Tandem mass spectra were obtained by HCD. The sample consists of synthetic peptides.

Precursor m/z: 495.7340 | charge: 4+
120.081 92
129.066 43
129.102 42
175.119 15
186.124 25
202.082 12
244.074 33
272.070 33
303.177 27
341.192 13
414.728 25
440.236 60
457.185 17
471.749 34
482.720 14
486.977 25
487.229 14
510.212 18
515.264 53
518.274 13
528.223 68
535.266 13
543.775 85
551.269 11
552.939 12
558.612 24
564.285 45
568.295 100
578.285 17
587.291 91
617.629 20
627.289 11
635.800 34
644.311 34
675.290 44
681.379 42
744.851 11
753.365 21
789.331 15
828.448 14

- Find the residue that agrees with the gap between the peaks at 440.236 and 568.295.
  With a residue mass of 128.059, glutamine (Q) matches the gap of 128.059.

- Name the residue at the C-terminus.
  R = arginine.

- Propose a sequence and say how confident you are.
  EC(cam)GKAFNSGSNFIQHQR [99%]

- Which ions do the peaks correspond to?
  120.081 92 immonium F
129.066 43 ?
129.102 42 ?
175.119 15 y1
186.124 25 internal-GK
202.082 12 internal-NS
244.074 33 ?
272.070 33 b2-H2O
303.177 27 y2
341.192 13 y5 2+
414.728 25 y6 2+
440.236 60 y3
457.185 17 b4-H2O
471.749 34 y7 2+
482.720 14 ?
486.977 25 ?
487.229 14 ?
510.212 18 ?
515.264 53 y8 2+
518.274 13 ?
528.223 68 b5-H2O
535.266 13 y9-NH3 2+
543.775 85 y9 2+
551.269 11 y4-NH3
552.939 12 ?
558.612 24 ?
564.285 45 y15 3+
568.295 100 y4
578.285 17 y10-H2O 2+
587.291 91 y10 2+
617.629 20 y16 3+
627.289 11 ?
635.800 34 y11-NH3 2+
644.311 34 y11 2+
675.290 44 b6-H2O
681.379 42 y5
744.851 11 y13-NH3 2+
753.365 21 y13 2+
789.331 15 b7-H2O
828.448 14 y6

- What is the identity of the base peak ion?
  At m/z 568.295 the ion is y4, which denotes the last 4 residues (QHQR), charge 1+.

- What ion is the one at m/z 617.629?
  The peak at m/z 617.629 comes from y16 3+, that is, the last 16 residues (CGKAFNSGSNFIQHQR), charge 3+.

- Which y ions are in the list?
  y1, y2, y3, y4, y5, y6, y7, y8, y9, y10, y11, y13, y15 and y16.

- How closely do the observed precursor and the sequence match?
  Calculated m/z 495.7340 implies an error of +0.1 ppm.